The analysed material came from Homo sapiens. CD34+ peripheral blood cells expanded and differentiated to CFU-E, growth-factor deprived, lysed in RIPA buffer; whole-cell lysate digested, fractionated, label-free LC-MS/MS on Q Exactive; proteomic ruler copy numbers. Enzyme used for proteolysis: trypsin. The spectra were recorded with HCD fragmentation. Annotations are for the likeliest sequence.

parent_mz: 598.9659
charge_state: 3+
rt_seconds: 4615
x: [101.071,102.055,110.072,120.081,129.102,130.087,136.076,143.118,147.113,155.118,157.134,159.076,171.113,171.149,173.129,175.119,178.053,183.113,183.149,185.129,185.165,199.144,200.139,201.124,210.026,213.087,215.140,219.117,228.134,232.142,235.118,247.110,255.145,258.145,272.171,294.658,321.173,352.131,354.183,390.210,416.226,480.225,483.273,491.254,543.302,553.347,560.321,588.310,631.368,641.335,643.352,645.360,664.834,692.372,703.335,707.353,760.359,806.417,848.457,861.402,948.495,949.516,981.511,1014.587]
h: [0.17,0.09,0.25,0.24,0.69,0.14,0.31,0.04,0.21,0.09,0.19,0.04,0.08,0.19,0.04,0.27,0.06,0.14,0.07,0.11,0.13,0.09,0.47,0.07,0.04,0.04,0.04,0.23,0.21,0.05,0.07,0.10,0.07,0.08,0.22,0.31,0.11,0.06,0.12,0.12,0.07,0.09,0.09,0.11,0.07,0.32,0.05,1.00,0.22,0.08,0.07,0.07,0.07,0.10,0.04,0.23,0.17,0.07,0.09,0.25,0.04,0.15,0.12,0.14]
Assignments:
ion	m/z
y_1 +R	175.119
y_2 +G	232.142
y_4 +GT	390.210
y_5 +T	491.254
y_6 +P	588.310
y_6(2+)	294.658
y_7 +D	703.335
y_8 +G	760.359
y_9 +T	861.402
b_2 +NI	228.134
b_5 +KGF	560.321
b_6 +M[+15.9949]	707.353
b_6(2+)	354.183
b_7 +V	806.417
b_6-CH4SO	643.352
a_2	200.139
internal-GFM[+15.9949]	352.131
internal-KGFM[+15.9949]	480.225
imm Q	101.071
imm F	120.081
Top hit: NIKGFM[+15.9949]VQTGDPTGTGR
Assignment confidence: very high
PTMs: oxidation on M6
Chemical formula: C75H123N23O26S
Mass error: +1.6 ppm
Matched intensity: 42%
Protein match: Peptidyl-prolyl cis-trans isomerase-like 3 (PPIL3, Q9H2H8)
Protein's organism: Homo sapiens